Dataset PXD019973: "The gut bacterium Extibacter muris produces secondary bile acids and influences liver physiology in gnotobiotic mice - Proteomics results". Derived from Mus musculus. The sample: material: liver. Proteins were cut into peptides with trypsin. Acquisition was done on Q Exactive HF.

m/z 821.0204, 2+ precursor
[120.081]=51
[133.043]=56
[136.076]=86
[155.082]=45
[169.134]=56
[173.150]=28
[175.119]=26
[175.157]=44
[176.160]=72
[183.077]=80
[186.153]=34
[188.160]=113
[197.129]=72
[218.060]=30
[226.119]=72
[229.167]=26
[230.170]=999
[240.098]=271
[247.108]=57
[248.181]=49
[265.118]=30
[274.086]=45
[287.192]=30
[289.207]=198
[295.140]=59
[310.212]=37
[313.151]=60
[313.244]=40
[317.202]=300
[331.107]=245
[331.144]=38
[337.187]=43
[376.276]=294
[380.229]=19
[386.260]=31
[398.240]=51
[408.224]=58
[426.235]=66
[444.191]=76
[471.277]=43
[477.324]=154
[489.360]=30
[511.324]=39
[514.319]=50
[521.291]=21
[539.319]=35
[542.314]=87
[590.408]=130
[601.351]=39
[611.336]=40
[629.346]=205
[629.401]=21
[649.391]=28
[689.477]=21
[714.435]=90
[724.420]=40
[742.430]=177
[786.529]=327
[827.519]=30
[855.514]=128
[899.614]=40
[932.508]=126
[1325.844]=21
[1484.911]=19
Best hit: [TMT6plex]-SPGASLLPVLTK[TMT6plex], probability 0.99
Modifications: a TMT 6/10/11-plex tag on the N-terminus and a TMT 6/10/11-plex tag on K12
Molecular formula: C70[13C]8H135N15[15N]2O20
Theoretical neutral mass: 1640.0278 Da
Precursor error: -1.0 ppm
Intensity explained: 62%
Bond coverage: 10 of 11
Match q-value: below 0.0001
Stretches of unproven order: P2-G3
Ions assigned: whole tag 230.170, y5+ 786.529, b1+ 317.202, y1+ 376.276, b5+ 629.346, a1+ 289.207, b6+ 742.430, y2+ 477.324, y3+ 590.408, b7+ 855.514, a6+ 714.435, b4+ 542.314, internal PGA 226.119, internal PGASL 426.235, internal PGAS 313.151, a4+ 514.319, b3+ 471.277, b5-H2O+ 611.336, y6+ 899.614, b6-H2O+ 724.420, a5+ 601.351, internal LPV 310.212, internal PGASLL 539.319, a2+ 386.260, a7+ 827.519, y4+ 689.477